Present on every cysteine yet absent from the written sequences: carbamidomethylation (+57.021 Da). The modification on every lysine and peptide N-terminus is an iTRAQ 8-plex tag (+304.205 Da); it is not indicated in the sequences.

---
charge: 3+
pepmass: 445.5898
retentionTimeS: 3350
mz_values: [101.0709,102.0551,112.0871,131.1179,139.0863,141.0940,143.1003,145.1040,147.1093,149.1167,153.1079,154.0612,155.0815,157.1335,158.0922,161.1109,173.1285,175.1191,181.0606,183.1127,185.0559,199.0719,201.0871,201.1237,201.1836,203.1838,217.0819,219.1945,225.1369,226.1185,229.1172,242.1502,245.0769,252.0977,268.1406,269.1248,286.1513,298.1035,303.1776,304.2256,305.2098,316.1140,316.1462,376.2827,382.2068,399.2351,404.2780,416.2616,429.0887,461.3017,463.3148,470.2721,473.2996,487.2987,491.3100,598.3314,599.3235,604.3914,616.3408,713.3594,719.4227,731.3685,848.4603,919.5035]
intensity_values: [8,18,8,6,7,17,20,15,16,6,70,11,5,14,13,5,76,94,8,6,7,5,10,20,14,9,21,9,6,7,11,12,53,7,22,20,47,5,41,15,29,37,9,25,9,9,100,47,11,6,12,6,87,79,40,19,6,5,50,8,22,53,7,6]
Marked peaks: 404.28 b1, 175.12 y1, 473.30 b2-H2O, 487.30 y4, 173.13 internal SL-CO, 245.08 internal DE, 731.37 y6, 616.34 y5, 416.26 y3, 286.15 y2-NH3, 303.18 y2, 491.31 b2, 316.11 internal DEA, 305.21 intact tag, 376.28 a1, 719.42 b4, 217.08 internal DE-CO, 201.12 internal SL, 598.33 y5-H2O, 102.06 imm(E), 158.09 y1-NH3, 242.15 internal LQ, 463.31 a2, 229.12 internal LD, 201.09 internal EA, 316.15 internal SLD, 399.24 y3-NH3, 112.09 imm(R-NH3), 713.36 y6-H2O, 101.07 imm(Q), 848.46 b5, 919.50 b6, 183.11 internal SL-H2O, 470.27 y4-NH3, 604.39 b3, 298.10 internal DEA-H2O
Sequence: VSLDEALQR (99%)
Formula: C50[13C]7H99N16[15N]O19
Monoisotopic mass: 1333.7508 Da
Precursor error: -2.4 ppm
Residues whose order the peaks leave open: none

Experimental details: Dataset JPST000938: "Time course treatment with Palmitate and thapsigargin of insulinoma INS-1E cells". Taxonomy: Rattus rattus. Sample details: material: INS-1E insulinoma cells; strain: INS-1E. Enzymatic digestion was performed using trypsin. Note that the data were acquired on LTQ Orbitrap Velos with HCD fragmentation.